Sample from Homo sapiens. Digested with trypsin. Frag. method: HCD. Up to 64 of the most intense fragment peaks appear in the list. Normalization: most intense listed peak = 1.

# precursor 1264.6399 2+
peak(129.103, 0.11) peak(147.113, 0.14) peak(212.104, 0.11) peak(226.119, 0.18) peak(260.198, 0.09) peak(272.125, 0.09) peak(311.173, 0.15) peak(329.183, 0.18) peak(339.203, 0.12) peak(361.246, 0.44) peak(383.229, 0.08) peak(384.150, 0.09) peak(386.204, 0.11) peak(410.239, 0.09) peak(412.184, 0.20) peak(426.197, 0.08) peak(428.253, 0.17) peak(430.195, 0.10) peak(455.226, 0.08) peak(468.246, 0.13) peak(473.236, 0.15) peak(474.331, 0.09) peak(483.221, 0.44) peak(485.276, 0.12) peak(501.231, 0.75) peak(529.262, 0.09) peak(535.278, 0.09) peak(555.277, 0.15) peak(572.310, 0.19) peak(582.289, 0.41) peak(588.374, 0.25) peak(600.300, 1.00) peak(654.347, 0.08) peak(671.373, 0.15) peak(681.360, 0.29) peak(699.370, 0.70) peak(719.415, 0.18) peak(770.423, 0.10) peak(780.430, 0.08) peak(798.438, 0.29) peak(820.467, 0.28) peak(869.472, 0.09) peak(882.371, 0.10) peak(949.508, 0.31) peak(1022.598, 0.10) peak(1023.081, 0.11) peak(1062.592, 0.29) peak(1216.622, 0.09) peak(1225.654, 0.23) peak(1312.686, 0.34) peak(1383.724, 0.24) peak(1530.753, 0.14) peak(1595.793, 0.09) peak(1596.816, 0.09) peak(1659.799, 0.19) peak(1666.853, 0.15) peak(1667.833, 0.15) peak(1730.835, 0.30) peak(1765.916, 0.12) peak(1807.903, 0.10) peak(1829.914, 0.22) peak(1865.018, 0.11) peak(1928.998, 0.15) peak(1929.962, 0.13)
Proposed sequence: DGVSAAVVVAEM[+15.9949]ASYLETMNITLK
Conf.: confident
PTMs: oxidation on M12 | Formula: C109H182N26O38S2 | Backbone bonds with an ion: 20 of 23 | Protein's organism: Homo sapiens | Observed mass: 2527.265 Da
Ions assigned:
600.300: b7
501.231: b6
699.370: b8
361.246: y3
483.221: b6-H2O
582.289: b7-H2O
1312.686: y11
949.508: y8
1730.835: y15
681.360: b8-H2O
1062.592: y9
798.438: b9
820.467: y7
588.374: y5
1383.724: y12
1225.654: y10
1829.914: y16
412.184: b5-H2O
572.310: a7
1659.799: y14
719.415: y6
329.183: NIT internal
671.373: a8
473.236: a6
311.173: NIT-H2O internal
147.113: y1
1530.753: y13
1765.916: y16-CH4SO
129.103: y1-H2O
430.195: b5
260.198: y2
869.472: b10
474.331: y4
272.125: b3
780.430: b9-H2O